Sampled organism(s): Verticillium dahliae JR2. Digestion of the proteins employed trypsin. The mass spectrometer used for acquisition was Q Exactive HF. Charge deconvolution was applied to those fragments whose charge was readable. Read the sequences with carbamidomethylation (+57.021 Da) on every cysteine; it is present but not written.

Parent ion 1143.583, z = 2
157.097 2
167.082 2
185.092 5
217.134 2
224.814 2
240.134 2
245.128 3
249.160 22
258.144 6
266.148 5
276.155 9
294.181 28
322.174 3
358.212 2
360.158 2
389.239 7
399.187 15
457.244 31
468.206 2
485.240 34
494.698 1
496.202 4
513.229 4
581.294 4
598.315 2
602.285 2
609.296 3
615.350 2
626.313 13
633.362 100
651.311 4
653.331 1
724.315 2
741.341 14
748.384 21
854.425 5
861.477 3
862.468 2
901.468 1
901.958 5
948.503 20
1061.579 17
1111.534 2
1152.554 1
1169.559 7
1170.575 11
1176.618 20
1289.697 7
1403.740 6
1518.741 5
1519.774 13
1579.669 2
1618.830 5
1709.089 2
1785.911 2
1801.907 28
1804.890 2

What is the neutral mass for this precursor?
A neutral mass of 2285.151 Da follows from (m/z − 1.00728) × 2.

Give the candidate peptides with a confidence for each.
[Gln->pyro-Glu]-QPLYPSVDNLDLSIDPFLEK
P(correct): 0.99

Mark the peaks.
y2 at 276.155 | y3 at 389.239 | y5 at 633.362 | y6 at 748.384 | y7 at 861.477 | y8 at 948.503 | y9 at 1061.579 | y10 at 1176.618 | y11 at 1289.697 | y12 at 1403.740 | y13 at 1518.741 | y16 at 1801.907 | y16^2 at 901.468 | b3 at 322.174 | b4 at 485.240 | y2-18 at 258.144 | y5-18 at 615.350 | b4-17 at 468.206 | b6-18 at 651.311 | a3 at 294.181 | a4 at 457.244 | int. PS-28 at 157.097 | int. PS-18 at 167.082 | int. PS at 185.092 | int. PF-28 at 217.134 | int. PF at 245.128 | int. PFL at 358.212 | int. DPF at 360.158 | int. PSVD at 399.187 | int. PSVDN at 513.229 | int. PSVDNL at 626.313